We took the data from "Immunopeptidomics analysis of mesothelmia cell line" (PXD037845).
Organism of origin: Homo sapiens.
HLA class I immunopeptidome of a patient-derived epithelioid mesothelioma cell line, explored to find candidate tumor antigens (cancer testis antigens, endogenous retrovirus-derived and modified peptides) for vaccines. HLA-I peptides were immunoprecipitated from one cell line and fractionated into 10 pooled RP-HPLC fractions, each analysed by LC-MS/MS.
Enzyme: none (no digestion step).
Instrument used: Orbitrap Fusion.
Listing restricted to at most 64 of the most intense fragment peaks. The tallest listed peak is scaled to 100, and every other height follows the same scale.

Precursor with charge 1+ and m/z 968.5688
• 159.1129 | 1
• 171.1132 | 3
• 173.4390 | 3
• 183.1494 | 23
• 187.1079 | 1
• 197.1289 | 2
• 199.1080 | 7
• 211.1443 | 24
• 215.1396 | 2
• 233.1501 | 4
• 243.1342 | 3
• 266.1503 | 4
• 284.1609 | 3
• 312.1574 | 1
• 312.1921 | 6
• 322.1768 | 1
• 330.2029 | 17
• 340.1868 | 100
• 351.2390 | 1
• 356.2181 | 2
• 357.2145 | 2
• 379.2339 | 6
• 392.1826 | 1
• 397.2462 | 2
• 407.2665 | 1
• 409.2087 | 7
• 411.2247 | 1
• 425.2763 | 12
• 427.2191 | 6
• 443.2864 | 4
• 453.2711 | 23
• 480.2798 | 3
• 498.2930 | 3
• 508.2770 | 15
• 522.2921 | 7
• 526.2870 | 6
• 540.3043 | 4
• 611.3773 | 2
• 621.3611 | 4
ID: SVPIEIPTI (99%)
Mods: none
Molecular formula: C45H77N9O14
Explained intensity: 67%
Order not fixed by the main ion series: S1-V2, T8-I9
Assignments: internal PIE 340.1868 | internal PIEI 453.2711 | y3 330.2029 | b5-H2O 508.2770 | y4-H2O 425.2763 | b5 526.2870 | b4-H2O 379.2339 | y3-H2O 312.1921 | y4 443.2864 | y2 233.1501 | b6-H2O 621.3611 | a5 498.2930 | b3 284.1609 | internal IEI 356.2181 | y2-H2O 215.1396 | b4 397.2462 | b2 187.1079 | a2 159.1129 | internal PIE-H2O 322.1768